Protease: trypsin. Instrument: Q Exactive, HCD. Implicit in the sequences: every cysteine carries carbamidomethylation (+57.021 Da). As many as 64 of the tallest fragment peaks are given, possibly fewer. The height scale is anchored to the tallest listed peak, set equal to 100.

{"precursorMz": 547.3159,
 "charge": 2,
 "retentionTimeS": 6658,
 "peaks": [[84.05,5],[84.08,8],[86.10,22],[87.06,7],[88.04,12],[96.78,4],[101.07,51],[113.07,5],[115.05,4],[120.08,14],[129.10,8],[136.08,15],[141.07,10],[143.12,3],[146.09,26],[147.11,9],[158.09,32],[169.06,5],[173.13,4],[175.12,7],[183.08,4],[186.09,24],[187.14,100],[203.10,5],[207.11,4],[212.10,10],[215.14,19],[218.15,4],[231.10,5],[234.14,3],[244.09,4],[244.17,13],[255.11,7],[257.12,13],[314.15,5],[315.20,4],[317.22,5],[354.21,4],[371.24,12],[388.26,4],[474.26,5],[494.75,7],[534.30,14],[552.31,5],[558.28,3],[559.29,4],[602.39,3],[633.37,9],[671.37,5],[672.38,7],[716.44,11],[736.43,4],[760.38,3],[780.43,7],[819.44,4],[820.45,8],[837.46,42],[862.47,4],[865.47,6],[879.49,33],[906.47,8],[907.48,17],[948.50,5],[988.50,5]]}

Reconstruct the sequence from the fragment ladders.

The neutral mass is 1092.617 Da for the 2+ precursor at m/z 547.3159.

y fragments, read from the C-terminus, starting with one water and one proton (19.018):
y1 147.11: +128.09 = K
y2 218.15: +71.04 = A
y3 317.22: +99.07 = V
y4 388.26: +71.04 = A
y6 602.39: +214.13 = possibly L/I + T (order not shown)
y7 716.44: +114.05 = N
y8 879.49: +163.05 = Y
The gap from the last y ion to the whole peptide (MH+) is 214.13, which corresponds to possibly L/I + T (order not shown)

That gives [214.13]YN[214.13]AVAK; these steps do not settle the rest.

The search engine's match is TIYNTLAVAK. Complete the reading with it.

- TI: calculated 214.132, observed 214.13
- TL: calculated 214.132, observed 214.13
Total: 1092.618 Da calculated, 1092.617 Da from the precursor.

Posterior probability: 0.99
Identified fragments: 84.08 imm(K-17), 86.10 imm(L/I), 87.06 imm(N), 129.10 y1-18, 136.08 imm(Y), 147.11 y1, 187.14 a2, 215.14 b2, 218.15 y2, 317.22 y3, 388.26 y4, 602.39 y6, 716.44 y7, 862.47 y8-17, 879.49 y8